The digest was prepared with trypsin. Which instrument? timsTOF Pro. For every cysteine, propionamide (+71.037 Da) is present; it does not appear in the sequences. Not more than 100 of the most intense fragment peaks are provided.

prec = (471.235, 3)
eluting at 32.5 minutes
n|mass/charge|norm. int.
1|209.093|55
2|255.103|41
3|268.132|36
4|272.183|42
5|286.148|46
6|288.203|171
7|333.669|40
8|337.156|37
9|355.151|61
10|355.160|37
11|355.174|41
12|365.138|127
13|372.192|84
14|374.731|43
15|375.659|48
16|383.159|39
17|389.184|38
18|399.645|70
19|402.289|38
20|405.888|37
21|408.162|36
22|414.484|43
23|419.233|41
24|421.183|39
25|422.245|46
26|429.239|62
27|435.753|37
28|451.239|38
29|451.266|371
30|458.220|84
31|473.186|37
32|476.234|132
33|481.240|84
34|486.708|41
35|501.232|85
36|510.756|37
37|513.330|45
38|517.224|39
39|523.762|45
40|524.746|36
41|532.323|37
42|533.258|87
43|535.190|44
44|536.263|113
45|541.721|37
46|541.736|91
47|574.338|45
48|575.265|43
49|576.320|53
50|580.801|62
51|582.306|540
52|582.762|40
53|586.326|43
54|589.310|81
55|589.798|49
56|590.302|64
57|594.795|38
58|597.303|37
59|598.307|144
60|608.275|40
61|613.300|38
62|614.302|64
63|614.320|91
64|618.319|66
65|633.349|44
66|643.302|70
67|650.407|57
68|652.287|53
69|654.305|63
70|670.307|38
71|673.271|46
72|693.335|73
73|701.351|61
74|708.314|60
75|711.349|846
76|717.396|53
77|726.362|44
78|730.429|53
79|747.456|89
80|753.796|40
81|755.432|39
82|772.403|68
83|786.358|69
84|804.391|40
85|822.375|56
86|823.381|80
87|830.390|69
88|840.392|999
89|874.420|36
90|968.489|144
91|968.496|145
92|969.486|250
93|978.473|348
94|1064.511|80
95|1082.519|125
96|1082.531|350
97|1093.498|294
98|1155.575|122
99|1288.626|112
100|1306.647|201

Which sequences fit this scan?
{"SEINKEEMYIR": 0.99}

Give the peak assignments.
y2 at 288.203; y3 at 451.266; y7-NH3++ at 476.234; internal-NKEE at 501.232; y8-NH3++ at 533.258; y4 at 582.306; y9-H2O++ at 589.310; y9-NH3++ at 589.798; y9-NH3++ iso1 at 590.302; y9++ at 598.307; y5-H2O at 693.335; b6 at 701.351; y5 at 711.349; y6-H2O at 822.375; b7 at 830.390; y6 at 840.392; y7 at 968.489; y8-H2O at 1064.511; y8 at 1082.531; y10-H2O at 1306.647

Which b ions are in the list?
b6 and b7.

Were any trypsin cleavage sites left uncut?
1, namely after K5.